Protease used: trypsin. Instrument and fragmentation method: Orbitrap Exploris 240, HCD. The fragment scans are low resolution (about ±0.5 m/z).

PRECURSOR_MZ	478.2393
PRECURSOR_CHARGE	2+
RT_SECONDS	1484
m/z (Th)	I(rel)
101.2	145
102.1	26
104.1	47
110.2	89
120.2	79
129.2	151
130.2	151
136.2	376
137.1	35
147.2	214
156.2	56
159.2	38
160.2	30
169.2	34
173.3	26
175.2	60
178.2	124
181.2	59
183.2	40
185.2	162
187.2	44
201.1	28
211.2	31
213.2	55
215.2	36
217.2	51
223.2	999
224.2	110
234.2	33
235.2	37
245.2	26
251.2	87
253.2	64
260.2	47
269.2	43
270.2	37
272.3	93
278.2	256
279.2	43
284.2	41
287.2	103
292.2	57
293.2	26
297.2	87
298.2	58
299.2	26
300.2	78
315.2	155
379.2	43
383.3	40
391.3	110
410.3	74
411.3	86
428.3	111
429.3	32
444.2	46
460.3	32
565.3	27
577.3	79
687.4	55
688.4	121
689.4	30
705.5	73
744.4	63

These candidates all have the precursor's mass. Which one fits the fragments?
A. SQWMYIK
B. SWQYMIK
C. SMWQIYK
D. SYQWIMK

The answer is D. Matched b and y ions: 2 for A, 4 for B, 1 for C and 8 for D.

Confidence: near certain
Marked peaks:
m/z 104.1: imm(M)
m/z 129.2: y1-18
m/z 130.2: y1-17
m/z 136.2: imm(Y)
m/z 147.2: y1
m/z 159.2: imm(W)
m/z 223.2: a2
m/z 251.2: b2
m/z 260.2: y2-18
m/z 278.2: y2
m/z 379.2: b3
m/z 391.3: y3
m/z 565.3: b4
m/z 577.3: y4
m/z 688.4: y5-17
m/z 689.4: y5-17 isotope
m/z 705.5: y5